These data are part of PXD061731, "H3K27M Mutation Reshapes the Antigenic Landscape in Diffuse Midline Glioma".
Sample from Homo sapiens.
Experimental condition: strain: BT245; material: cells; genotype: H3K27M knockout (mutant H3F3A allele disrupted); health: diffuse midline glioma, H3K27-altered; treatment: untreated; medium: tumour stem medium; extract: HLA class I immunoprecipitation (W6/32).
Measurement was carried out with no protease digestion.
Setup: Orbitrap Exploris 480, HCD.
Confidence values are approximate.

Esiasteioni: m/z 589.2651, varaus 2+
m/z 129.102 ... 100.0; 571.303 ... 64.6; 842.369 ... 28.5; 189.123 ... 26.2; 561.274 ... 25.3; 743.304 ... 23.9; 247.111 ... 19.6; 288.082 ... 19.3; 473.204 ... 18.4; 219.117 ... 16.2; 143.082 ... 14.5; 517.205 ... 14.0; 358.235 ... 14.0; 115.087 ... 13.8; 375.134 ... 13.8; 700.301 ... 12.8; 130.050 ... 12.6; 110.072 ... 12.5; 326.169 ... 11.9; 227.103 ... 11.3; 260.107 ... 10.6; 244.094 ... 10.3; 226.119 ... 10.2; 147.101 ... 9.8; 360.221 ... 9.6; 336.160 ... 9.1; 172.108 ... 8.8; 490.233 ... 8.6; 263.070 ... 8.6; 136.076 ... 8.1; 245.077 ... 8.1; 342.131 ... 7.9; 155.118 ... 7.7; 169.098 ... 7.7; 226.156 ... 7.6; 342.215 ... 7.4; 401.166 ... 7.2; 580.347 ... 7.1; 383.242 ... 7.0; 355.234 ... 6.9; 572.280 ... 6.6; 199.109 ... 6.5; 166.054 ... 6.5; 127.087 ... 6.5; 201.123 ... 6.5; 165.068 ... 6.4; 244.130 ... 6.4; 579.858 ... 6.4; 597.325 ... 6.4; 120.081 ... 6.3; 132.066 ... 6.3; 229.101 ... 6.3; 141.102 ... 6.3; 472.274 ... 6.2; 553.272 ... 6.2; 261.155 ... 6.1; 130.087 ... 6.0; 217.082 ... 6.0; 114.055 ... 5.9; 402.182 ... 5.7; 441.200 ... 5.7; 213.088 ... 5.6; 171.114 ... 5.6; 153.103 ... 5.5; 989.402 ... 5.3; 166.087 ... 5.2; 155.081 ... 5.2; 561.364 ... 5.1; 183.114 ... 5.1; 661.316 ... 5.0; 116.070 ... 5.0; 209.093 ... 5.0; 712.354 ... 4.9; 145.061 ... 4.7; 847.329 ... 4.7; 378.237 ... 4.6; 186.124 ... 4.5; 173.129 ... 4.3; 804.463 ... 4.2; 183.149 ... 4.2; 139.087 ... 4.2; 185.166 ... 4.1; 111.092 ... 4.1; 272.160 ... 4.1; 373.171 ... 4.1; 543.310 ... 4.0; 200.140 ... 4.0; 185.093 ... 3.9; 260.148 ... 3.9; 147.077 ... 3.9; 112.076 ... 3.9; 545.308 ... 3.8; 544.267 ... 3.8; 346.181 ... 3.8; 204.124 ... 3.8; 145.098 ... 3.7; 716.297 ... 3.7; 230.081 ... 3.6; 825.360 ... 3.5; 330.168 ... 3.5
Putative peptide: AAMQDPEVM[Oxidation]VA - 99%
Precursor mass error: +0.1 ppm; Backbone bonds with an ion: 6 of 10; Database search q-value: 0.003; Neutral mass: 1176.516 Da; Stretches of unproven order: M3-Q4, P6-E7, V10-A11
Peaks accounted for:
b8 842.369
y2 189.123
b7 743.304
b2 143.082
b5 517.205
a2 115.087
y3 336.160
y6-CH4SO 597.325
b4 402.182
y2-H2O 171.114
b9 989.402
y6 661.316
y7-CH4SO 712.354
y3-CH4SO 272.160